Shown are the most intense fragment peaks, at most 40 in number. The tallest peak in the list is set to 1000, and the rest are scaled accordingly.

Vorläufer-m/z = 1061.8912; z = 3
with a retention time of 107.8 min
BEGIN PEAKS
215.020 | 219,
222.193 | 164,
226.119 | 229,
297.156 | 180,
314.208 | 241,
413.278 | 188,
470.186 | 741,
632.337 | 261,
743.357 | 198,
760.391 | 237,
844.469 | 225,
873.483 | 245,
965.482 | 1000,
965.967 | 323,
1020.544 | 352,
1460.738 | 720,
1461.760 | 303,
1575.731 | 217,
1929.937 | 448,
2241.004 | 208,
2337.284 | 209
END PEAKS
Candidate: K(lac)LVSSAVSPSIIPQEDPSQQFLQQSLER (0.40); or none of these (0.60)
Neutral mass: 3182.652 Da
Marked peaks: 226.119 -> PQ internal, 314.208 -> b(2), 413.278 -> b(3), 470.186 -> PQED internal, 632.337 -> y(5), 743.357 -> y(6)-NH3, 760.391 -> y(6), 844.469 -> b(8), 873.483 -> y(7), 965.482 -> y(16) 2+, 1020.544 -> y(8), 1460.738 -> y(12), 1929.937 -> y(16)

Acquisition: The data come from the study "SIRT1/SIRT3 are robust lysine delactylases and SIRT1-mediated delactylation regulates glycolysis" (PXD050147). The sample was prepared from Homo sapiens. Recorded for this sample: strain: HepG2; material: cells; health: hepatoblastoma; genotype: wild type; extract: lysine lactylation peptide enrichment (pan anti-Kla). Digestion was done with trypsin. Note that the data were acquired on Q Exactive HF with HCD fragmentation.